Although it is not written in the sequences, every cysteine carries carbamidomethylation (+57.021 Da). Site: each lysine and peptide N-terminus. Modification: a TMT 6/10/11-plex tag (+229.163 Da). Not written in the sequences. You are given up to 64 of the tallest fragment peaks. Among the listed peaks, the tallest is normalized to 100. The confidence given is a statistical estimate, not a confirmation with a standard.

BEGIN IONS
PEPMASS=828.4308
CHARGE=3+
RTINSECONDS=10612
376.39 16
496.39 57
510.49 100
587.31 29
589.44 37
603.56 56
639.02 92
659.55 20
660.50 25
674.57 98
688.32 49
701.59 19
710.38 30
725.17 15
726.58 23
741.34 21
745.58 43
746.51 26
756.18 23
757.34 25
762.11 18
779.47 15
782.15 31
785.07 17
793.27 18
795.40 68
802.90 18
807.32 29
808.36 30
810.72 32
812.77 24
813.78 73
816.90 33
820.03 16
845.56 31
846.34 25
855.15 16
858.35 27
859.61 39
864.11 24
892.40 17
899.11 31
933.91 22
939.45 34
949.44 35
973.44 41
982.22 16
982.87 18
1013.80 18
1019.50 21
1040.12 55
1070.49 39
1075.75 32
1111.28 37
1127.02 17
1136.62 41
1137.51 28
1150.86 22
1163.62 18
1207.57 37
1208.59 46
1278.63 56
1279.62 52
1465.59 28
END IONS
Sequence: DLETPPHWAAYDTGLELLGR (confidence 0.99)
PTMs: only the fixed ones
Formula: C110[13C]4H172N27[15N]O34
Intensity explained: 45%
Bonds covered: 10 of 19
Source protein: Prolyl 3-hydroxylase 3 (P3H3, Q8IVL6)
Organism: Homo sapiens
Precursor neutral mass: 2482.271 Da
Peak labels: 510.49 -> b7++; 587.31 -> y5 or b3; 639.02 -> b9++; 674.57 -> b10++; 688.32 -> b4; 756.18 -> b11++; 757.34 -> y7 or a5; 813.78 -> b12++; 855.15 -> b13-H2O++; 858.35 -> y8; 864.11 -> b13++; 892.40 -> b14++; 949.44 -> y17++ or b15++; 973.44 -> y9; 1013.80 -> y18++ or b16++; 1019.50 -> b7; 1070.49 -> y19++ or b17++; 1127.02 -> b18++; 1136.62 -> y10; 1137.51 -> y10 13C; 1207.57 -> y11; 1278.63 -> y12; 1279.62 -> y12 13C

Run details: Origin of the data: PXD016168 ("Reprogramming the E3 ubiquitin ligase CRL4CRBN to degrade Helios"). The material is from Homo sapiens. Experimental condition: run type: fraction series; strain: Jurkat; material: cells; health: T-cell acute lymphoblastic leukemia cell line; time: 4 hours; tmt channels: vehicle (DMSO) x3, ALV1 1 µM, ALV2 1 µM; fraction: 6. Peptides were generated by digestion with trypsin. Instrument = Orbitrap Fusion Lumos; fragmentation = CID. Low-resolution MS/MS; allow 0.5 m/z on fragment masses.